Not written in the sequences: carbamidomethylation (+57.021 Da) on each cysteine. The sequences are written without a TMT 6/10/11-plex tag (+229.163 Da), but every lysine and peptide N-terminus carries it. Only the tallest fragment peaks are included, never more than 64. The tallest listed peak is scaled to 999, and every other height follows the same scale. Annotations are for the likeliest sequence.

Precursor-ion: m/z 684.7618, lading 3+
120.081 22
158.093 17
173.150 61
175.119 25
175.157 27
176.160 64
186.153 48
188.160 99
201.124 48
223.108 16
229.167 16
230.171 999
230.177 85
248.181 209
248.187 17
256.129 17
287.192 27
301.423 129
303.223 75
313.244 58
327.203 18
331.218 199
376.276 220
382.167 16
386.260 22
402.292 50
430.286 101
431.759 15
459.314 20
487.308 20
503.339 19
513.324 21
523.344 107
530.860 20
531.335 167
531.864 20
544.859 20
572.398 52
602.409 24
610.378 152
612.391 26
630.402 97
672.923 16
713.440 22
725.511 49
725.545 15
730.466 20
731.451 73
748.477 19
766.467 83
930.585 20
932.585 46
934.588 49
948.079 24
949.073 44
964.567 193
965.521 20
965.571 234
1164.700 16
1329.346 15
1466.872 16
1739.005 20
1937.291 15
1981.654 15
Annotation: 230.171: intact tag, 965.571: y7 M+1, 376.276: y1, 331.218: b1, 964.567: y7, 531.335: b3, 610.378: y3, 523.344: y2, 430.286: b2, 630.402: b4, 766.467: y5, 303.223: a1, 731.451: b5, 402.292: a2, 612.391: b4-H2O, 602.409: a4, 120.081: immonium F, 713.440: b5-H2O, 513.324: b3-H2O, 544.859: b6^2+, 503.339: a3, 256.129: PTG internal
Top hit: TVTVTKPTGVSFK (confidence 0.99)
Modifications: only the fixed ones; Molecular formula: C86[13C]12H165N18[15N]3O25; Bonds covered: 10 of 12; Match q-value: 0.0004; Source protein: CCR4-NOT transcription complex subunit 1 (Cnot1, Q6ZQ08); Measured neutral mass: 2051.264 Da; Residues the ladder does not order: P7-T8, G9-V10

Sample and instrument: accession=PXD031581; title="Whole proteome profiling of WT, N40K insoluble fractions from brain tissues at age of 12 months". Sample origin: Mus musculus. Recorded for this sample: run type: fraction series; material: hippocampus; time: 12 months of age; extract: RIPA-insoluble fraction (8 M urea, 2% SDS); tmt mix: wild type and N40K transgenic; fraction: 34. Digested with trypsin. Spectra were acquired by HCD fragmentation; the instrument was Q Exactive HF.